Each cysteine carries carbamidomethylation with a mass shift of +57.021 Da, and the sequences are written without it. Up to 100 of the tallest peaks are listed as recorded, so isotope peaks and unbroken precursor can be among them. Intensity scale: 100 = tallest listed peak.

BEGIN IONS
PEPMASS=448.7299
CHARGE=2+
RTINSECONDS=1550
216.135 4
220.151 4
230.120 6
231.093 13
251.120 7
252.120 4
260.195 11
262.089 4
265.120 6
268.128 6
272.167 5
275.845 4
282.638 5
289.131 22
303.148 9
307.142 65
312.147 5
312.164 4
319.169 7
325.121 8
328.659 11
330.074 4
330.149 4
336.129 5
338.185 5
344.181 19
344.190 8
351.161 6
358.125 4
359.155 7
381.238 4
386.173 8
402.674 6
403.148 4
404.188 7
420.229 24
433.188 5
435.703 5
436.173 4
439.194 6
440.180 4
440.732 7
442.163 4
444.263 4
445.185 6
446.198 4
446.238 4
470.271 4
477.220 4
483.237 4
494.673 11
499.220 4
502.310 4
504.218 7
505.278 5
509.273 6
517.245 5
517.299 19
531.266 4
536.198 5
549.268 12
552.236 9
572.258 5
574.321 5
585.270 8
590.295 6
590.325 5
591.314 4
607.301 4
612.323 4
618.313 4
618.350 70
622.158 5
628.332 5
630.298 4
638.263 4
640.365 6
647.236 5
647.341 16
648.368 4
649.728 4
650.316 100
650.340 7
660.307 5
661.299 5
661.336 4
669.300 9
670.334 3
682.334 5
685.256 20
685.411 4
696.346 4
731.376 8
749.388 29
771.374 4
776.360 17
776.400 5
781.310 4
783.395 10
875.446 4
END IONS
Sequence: FVTELCK
How sure: almost certain, 99%
Modifications: only the fixed ones
Formula: C40H65N9O12S
Monoisotopic mass: 895.4473 Da
Precursor error: -2.3 ppm
Intensity explained: 32%
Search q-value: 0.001
Taxon: Caulobacter vibrioides
Neutral mass: 895.445 Da
Order not shown by the fragments: C6-K7
Annotation: y(2)-H2O at 289.13 | y(2) at 307.14 | internal TEL at 344.18 | y(3) at 420.23 | y(4)-H2O at 531.27 | y(4) at 549.27 | b(5) at 590.33 | y(5) at 650.32 | y(6)-H2O at 731.38 | y(6) at 749.39

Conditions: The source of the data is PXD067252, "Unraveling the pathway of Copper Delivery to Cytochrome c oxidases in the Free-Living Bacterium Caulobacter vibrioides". Sample: Caulobacter vibrioides NA1000. Experimental condition: strain: NA1000; material: whole cells. Protease used: trypsin. Instrument | timsTOF Pro.